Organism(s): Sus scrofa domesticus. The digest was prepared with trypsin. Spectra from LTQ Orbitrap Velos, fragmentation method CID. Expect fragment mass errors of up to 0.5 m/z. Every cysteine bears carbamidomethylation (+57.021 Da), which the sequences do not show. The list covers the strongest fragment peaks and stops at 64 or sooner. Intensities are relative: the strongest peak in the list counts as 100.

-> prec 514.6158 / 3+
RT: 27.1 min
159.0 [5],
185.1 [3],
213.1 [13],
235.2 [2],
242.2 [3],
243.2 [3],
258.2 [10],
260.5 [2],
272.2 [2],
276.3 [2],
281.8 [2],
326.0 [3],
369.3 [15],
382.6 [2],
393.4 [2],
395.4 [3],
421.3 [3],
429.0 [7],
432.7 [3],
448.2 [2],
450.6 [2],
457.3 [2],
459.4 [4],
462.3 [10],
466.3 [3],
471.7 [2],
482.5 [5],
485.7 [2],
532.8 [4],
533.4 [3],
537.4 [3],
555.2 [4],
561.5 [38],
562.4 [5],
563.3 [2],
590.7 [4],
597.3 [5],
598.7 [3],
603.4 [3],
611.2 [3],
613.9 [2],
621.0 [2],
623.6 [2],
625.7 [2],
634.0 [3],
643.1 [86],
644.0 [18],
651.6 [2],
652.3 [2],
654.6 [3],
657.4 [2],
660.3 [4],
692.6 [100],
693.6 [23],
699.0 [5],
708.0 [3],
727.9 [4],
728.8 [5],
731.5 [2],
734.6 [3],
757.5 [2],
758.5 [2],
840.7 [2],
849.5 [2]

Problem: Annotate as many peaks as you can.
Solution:
y5 603.4
y6 +K 731.5
y8++ +AD 459.4
y10++ +GF 561.5
y11++ +Y 643.1
y12++ +V 692.6
y12+++ 462.3
y13++ +A 727.9
b2 +SA 159.0
b3 +V 258.2
b4 +Y 421.3

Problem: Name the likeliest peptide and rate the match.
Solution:
1. SAVYGFADKSQLKK: high, 99%